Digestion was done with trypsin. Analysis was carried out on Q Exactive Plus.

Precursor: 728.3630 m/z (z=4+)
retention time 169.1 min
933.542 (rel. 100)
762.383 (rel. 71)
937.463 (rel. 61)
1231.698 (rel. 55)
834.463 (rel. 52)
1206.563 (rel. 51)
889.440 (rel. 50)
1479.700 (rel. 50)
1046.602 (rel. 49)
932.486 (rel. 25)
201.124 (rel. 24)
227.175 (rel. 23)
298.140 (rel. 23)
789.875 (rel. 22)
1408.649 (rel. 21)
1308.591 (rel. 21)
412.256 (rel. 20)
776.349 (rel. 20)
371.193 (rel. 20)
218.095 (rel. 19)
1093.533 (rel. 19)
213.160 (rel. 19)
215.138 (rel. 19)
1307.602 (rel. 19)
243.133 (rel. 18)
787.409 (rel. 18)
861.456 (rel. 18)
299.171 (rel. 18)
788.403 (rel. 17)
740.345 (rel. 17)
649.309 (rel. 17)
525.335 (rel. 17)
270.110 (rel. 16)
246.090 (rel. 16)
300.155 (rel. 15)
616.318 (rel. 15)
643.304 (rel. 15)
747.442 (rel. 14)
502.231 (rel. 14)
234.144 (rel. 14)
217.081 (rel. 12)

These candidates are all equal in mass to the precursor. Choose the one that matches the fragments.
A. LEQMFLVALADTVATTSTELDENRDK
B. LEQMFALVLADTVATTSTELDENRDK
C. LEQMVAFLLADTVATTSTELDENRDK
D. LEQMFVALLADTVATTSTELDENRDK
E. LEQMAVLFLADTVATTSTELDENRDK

Option A: LEQMFLVALADTVATTSTELDENRDK. Matched ions (b and y): 15 for A, 13 for B, 12 for C, 13 for D and 12 for E.

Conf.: confident
Assignments:
201.124	internal-TV
213.160	internal-LV
215.138	a2
217.081	internal-DT
243.133	b2
300.155	internal-LAD
371.193	b3
502.231	b4
643.304	y5-H2O
649.309	b5
740.345	y13 2+
762.383	b6
776.349	y6
789.875	y14 2+
861.456	b7
889.440	y7
932.486	b8
1206.563	y10
1307.602	y11
1408.649	y12
1479.700	y13